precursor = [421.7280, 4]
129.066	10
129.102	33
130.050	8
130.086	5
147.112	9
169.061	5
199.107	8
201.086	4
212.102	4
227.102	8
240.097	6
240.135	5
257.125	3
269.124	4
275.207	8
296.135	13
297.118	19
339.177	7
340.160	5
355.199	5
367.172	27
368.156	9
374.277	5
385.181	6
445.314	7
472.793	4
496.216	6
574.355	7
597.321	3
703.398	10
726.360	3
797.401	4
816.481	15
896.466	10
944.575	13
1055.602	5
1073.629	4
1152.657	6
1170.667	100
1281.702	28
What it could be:
* QGAGAEPEKLEEAVKK - confident
Formula: C72H122N20O26
Theoretical neutral mass: 1682.8839 Da
Share of listed intensity explained: 88%
Bond coverage: 12 of 15
Measured neutral mass: 1682.883 Da
Residues the ladder does not order: Q1-A3, G4-A5
Peak identities:
* 1170.667 = y10
* 129.102 = y1-H2O
* 1281.702 = y11-H2O
* 367.172 = b5-H2O
* 297.118 = b4-NH3
* 816.481 = y7
* 944.575 = y8
* 296.135 = b4-H2O
* 129.066 = GA internal
* 703.398 = y6
* 368.156 = b5-NH3
* 147.112 = y1
* 199.107 = EP-CO internal
* 227.102 = EP internal
* 275.207 = y2
* 574.355 = y5
* 445.314 = y4
* 496.216 = b6-H2O
* 240.097 = b3-NH3
* 1152.657 = y10-H2O
* 385.181 = b5
* 130.086 = y1-NH3
* 169.061 = b2-NH3
* 374.277 = y3
* 1055.602 = y9-H2O
* 355.199 = PEK internal
* 1073.629 = y9
* 472.793 = y8^2
* 201.086 = AE internal
* 257.125 = b3
* 597.321 = PEKLE internal

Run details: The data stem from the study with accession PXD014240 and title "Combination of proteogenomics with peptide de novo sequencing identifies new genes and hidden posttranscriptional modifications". Origin (species): Sordaria macrospora. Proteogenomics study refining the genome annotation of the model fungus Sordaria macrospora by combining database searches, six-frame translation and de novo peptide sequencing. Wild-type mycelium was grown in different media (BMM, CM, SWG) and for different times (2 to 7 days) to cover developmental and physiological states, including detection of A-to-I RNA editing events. Experimental condition: strain: R19027 (wild type); genotype: wild type; genome: PRJNA391581; material: mycelium; time: 7 days; medium: BMM liquid medium; method: trypsin digestion, pH 8. Proteolysis: trypsin.